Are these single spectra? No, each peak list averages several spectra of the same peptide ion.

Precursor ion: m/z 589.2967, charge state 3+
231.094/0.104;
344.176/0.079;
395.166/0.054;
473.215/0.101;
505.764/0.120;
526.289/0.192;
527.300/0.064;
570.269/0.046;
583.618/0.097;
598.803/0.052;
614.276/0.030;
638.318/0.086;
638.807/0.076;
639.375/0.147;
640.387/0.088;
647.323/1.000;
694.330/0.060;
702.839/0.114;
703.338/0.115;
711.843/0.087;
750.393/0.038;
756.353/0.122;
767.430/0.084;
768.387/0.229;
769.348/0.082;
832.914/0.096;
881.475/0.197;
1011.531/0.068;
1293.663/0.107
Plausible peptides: {"TELEPWENQIIEHK": 0.99}
Elemental formula: C79H120N20O26 | Matched intensity: 92% | Cleavages seen: 10 of 13 | Stretches of unproven order: I11-K14
Assigned peaks: 231.094 is b(2); 344.176 is b(3); 473.215 is b(4); 505.764 is y(8)^2; 526.289 is y(4); 527.300 is y(4)+i; 570.269 is b(5); 583.618 is precursor-17^3; 598.803 is y(9)^2; 638.318 is y(10)-18^2; 638.807 is y(10)-17^2; 639.375 is y(5); 640.387 is y(5)+i; 647.323 is y(10)^2; 702.839 is y(11)-18^2; 703.338 is y(11)-17^2; 711.843 is y(11)^2; 750.393 is y(6)-17; 756.353 is b(6); 767.430 is y(6); 768.387 is y(12)^2; 832.914 is y(13)^2; 881.475 is y(7); 1293.663 is y(10)

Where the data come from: Biological source: Zea mays. Peptide fragmentation: CID.